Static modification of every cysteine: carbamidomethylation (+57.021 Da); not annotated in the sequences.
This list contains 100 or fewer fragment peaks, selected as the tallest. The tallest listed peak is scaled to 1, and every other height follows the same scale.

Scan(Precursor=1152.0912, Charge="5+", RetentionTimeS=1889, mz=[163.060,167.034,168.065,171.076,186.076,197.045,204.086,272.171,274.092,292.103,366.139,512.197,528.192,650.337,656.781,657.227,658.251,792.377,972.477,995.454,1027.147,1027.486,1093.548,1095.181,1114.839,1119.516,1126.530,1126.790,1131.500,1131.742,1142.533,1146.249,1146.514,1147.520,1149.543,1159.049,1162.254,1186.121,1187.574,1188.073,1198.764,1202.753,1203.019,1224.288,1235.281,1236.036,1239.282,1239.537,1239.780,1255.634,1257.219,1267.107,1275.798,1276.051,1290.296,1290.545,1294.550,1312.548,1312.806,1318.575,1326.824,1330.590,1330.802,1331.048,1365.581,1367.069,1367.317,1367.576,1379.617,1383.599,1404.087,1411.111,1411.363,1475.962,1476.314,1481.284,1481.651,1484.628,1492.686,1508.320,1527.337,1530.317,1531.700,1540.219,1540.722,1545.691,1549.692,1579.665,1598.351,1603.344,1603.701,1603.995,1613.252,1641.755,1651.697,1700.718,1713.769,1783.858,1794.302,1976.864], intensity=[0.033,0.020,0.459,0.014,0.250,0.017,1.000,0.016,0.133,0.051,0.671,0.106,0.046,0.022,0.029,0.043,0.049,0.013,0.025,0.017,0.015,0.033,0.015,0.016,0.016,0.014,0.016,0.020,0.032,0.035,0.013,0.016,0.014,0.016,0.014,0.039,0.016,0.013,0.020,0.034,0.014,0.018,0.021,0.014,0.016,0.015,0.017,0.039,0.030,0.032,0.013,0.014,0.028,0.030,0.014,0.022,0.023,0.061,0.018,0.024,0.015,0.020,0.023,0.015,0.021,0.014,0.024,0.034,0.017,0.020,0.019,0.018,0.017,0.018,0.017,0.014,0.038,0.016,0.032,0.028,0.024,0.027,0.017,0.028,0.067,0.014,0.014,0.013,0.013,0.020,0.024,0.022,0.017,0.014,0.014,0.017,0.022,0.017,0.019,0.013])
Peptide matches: unidentified
Measured neutral mass: 5755.420 Da

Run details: Cleaved with trypsin. Ions fragmented via HCD.